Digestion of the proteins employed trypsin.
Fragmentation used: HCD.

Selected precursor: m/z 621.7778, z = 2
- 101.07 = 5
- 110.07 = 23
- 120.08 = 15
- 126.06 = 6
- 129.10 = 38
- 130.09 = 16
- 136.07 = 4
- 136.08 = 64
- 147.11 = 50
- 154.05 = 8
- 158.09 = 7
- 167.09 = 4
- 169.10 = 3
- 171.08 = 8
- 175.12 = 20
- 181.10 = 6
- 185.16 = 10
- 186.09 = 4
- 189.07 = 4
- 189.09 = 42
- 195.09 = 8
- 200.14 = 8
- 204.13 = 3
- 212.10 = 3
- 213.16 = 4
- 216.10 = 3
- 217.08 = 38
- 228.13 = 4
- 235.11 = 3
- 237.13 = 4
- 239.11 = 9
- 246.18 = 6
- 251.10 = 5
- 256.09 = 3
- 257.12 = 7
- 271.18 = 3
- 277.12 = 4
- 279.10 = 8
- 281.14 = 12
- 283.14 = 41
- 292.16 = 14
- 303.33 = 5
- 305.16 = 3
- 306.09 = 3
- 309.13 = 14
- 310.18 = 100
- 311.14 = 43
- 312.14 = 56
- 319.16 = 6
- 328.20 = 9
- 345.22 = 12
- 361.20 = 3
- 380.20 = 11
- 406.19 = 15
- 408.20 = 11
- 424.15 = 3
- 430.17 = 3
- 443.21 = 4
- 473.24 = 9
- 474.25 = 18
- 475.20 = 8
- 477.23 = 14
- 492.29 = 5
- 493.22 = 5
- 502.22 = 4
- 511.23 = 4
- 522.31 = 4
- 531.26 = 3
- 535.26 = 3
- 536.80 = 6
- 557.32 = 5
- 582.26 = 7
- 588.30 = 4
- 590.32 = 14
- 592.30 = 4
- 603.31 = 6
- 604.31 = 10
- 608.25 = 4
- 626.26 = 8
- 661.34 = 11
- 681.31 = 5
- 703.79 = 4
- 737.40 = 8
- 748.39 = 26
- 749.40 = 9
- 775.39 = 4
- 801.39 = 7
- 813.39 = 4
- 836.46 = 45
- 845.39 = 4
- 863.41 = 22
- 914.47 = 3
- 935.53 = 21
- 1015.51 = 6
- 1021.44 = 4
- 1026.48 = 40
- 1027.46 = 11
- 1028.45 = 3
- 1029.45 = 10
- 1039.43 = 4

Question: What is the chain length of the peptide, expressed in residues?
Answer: Residue count: 12.

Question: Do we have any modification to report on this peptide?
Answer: Nope.

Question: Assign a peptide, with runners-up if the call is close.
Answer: SEYDSALASGDK
Reliability: 99%

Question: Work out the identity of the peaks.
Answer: 147.11 y1+, 319.16 y3+, 406.19 y4+, 477.23 y5+, 590.32 y6+, 661.34 y7+, 748.39 y8+, 863.41 y9+, 1026.48 y10+, 217.08 b2+, 129.10 y1-H2O+, 130.09 y1-NH3+, 845.39 y9-H2O+, 189.09 a2+, 216.10 int ASG, 136.08 Imm-Y

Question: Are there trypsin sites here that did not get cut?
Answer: There are none.

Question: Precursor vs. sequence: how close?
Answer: m/z (calc) = 621.7779; error = -0.1 ppm.

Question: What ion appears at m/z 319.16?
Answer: The signal at m/z 319.16 corresponds to y3+, namely the last 3 residues (GDK), charge 1+.

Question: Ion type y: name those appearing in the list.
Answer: y1, y3, y4, y5, y6, y7, y8, y9 and y10.